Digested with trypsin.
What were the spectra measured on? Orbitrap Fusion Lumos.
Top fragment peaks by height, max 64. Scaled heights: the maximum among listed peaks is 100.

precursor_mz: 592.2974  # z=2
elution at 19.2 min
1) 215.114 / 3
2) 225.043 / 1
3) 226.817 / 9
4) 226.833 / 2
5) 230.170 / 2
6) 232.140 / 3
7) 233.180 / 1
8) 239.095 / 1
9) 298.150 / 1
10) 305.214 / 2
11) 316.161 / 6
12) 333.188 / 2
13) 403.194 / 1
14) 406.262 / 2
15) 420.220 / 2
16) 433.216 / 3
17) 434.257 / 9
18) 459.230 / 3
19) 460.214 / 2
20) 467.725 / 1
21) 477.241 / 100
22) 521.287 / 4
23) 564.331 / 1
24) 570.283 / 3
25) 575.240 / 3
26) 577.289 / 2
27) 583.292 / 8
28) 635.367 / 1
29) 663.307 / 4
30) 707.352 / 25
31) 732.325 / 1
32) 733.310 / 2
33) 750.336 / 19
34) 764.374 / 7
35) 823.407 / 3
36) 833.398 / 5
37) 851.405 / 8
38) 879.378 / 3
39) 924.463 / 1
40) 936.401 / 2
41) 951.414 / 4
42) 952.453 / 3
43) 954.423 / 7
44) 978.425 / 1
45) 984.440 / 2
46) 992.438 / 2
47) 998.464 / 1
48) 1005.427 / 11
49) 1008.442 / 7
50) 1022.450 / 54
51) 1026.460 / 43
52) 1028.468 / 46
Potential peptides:
- (tmtpro)-ESADGSTGR 0.99
Mods: a TMTpro tag on the N-terminus | Precursor error: +0.1 ppm | Cleavages seen: 6 of 8 | Order taken from the database: A3-D4, G8-R9
Peak identities:
1) 215.114 / 3 "y2-NH3"
2) 225.043 / 1 "unassigned"
3) 226.817 / 9 "unassigned"
4) 226.833 / 2 "unassigned"
5) 230.170 / 2 "unassigned"
6) 232.140 / 3 "y2"
7) 233.180 / 1 "unassigned"
8) 239.095 / 1 "unassigned"
9) 298.150 / 1 "unassigned"
10) 305.214 / 2 "whole tag"
11) 316.161 / 6 "y3-NH3"
12) 333.188 / 2 "y3"
13) 403.194 / 1 "y4-NH3"
14) 406.262 / 2 "a1"
15) 420.220 / 2 "y4"
16) 433.216 / 3 "unassigned"
17) 434.257 / 9 "b1"
18) 459.230 / 3 "y5-H2O"
19) 460.214 / 2 "y5-NH3"
20) 467.725 / 1 "unassigned"
21) 477.241 / 100 "y5"
22) 521.287 / 4 "b2"
23) 564.331 / 1 "a3"
24) 570.283 / 3 "unassigned"
25) 575.240 / 3 "y6-NH3"
26) 577.289 / 2 "unassigned"
27) 583.292 / 8 "precursor-H2O^2"
28) 635.367 / 1 "unassigned"
29) 663.307 / 4 "y7"
30) 707.352 / 25 "b4"
31) 732.325 / 1 "y8-H2O"
32) 733.310 / 2 "y8-NH3"
33) 750.336 / 19 "y8"
34) 764.374 / 7 "b5"
35) 823.407 / 3 "a6"
36) 833.398 / 5 "b6-H2O"
37) 851.405 / 8 "b6"
38) 879.378 / 3 "unassigned"
39) 924.463 / 1 "a7"
40) 936.401 / 2 "unassigned"
41) 951.414 / 4 "unassigned"
42) 952.453 / 3 "b7"
43) 954.423 / 7 "unassigned"
44) 978.425 / 1 "unassigned"
45) 984.440 / 2 "unassigned"
46) 992.438 / 2 "unassigned"
47) 998.464 / 1 "unassigned"
48) 1005.427 / 11 "unassigned"
49) 1008.442 / 7 "unassigned"
50) 1022.450 / 54 "unassigned"
51) 1026.460 / 43 "unassigned"
52) 1028.468 / 46 "unassigned"